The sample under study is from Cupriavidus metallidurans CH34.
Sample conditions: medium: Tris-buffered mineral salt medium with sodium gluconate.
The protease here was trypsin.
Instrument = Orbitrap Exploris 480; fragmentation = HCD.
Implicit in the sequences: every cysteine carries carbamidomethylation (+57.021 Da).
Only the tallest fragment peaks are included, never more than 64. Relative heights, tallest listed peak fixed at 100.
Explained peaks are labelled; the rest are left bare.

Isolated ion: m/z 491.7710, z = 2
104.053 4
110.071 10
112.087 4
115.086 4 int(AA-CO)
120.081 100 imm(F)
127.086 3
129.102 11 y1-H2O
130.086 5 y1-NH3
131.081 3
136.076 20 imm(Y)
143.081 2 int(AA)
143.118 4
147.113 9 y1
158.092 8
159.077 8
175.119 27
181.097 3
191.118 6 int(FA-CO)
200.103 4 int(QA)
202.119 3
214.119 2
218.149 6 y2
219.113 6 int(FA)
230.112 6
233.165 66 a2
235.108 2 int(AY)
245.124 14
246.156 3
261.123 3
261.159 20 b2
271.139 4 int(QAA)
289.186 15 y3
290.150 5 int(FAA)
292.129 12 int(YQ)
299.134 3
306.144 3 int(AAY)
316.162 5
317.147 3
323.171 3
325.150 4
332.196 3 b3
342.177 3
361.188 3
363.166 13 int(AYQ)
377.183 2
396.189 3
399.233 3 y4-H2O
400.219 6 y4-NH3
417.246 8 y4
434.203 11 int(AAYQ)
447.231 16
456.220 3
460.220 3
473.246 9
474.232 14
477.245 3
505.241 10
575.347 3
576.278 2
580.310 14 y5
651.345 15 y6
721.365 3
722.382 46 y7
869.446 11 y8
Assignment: LFAAYQAAK
How sure: very strong
Elemental formula: C47H71N11O12
Matched intensity: 68%
Backbone bonds with an ion: 8 of 8
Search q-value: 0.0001
Protein match: D-amino-acid transaminase, aminotransferase class IV ( D-alanine transaminase) (dat, Q1LL48)
Observed mass: 981.527 Da
Order not shown by the fragments: none